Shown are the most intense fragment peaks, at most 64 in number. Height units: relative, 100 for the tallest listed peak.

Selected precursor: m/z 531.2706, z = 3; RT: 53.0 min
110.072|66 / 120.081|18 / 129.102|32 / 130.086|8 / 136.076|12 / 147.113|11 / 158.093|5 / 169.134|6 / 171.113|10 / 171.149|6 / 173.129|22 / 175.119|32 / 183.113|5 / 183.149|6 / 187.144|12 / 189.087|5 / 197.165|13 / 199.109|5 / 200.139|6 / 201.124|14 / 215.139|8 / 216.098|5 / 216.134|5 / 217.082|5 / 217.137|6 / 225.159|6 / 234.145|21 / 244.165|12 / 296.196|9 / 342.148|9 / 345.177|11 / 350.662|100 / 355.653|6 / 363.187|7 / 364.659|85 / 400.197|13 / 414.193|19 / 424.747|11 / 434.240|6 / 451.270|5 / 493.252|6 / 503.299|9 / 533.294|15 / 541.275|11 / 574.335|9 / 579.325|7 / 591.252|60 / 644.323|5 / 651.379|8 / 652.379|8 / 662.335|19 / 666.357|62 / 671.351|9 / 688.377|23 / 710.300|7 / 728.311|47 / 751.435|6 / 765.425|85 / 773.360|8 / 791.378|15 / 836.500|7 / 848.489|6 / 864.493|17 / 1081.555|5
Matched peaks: [(175.119, "y1 +R"), (451.270, "y3 +YL"), (579.325, "y4 +Q"), (666.357, "y5 +S"), (765.425, "y6 +V"), (864.493, "y7 +V"), (591.252, "b5"), (728.311, "b6 +H"), (364.659, "b6 2+"), (414.193, "b7 2+ +V"), (158.093, "y1-NH3"), (434.240, "y3-NH3"), (710.300, "b6-H2O"), (355.653, "b6-H2O 2+"), (216.098, "int(SQ)"), (110.072, "H immonium"), (120.081, "F immonium"), (136.076, "Y immonium")]
Best hit: GRDFDHVVSQYLR
Confidence: 99%
Not ruled out: -
Calculated monoisotopic mass: 1590.7903 Da; Matched intensity: 50%; Protein match: Uridine kinase (udk, Q1D4T9); Protein positions: 150-162; Protein's organism: Myxococcus xanthus; Measured neutral mass: 1590.790 Da; Order taken from the database: G1-D5, Y11-L12

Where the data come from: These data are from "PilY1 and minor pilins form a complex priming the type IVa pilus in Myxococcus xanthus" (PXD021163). Origin (species): Myxococcus xanthus DK 1622. The sample: strain: DK1622 derivative. Protein digestion was performed with trypsin. Which instrument? Q Exactive.